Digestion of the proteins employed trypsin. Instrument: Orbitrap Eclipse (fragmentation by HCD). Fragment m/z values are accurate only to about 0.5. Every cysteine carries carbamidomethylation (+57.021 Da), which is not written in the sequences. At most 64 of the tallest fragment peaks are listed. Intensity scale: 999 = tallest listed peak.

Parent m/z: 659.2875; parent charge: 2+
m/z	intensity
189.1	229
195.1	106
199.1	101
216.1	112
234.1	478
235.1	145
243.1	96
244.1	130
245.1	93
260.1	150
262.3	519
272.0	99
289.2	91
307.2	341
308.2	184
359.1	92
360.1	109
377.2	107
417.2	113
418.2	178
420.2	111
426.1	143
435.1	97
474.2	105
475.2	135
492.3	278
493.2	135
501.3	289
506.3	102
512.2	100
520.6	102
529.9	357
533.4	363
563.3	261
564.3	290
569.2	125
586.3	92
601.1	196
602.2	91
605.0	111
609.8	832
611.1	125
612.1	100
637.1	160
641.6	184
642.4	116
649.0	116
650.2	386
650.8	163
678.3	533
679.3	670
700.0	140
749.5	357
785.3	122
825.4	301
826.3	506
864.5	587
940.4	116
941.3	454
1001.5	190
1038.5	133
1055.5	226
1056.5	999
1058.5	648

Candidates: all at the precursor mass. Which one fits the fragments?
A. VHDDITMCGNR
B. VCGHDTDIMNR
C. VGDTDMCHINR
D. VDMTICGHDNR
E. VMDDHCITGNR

Option B: VCGHDTDIMNR.

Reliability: very high
Peak identities: b2 at 260.1; y2 or a3 at 289.2; y3 at 420.2; y8^2 at 501.3; y9^2 at 529.9; y4 at 533.4; b5 at 569.2; y10^2 at 609.8; precursor-H2O^2 at 650.2; y6 at 749.5; b7 at 785.3; y7 at 864.5; y8 at 1001.5; y9 at 1058.5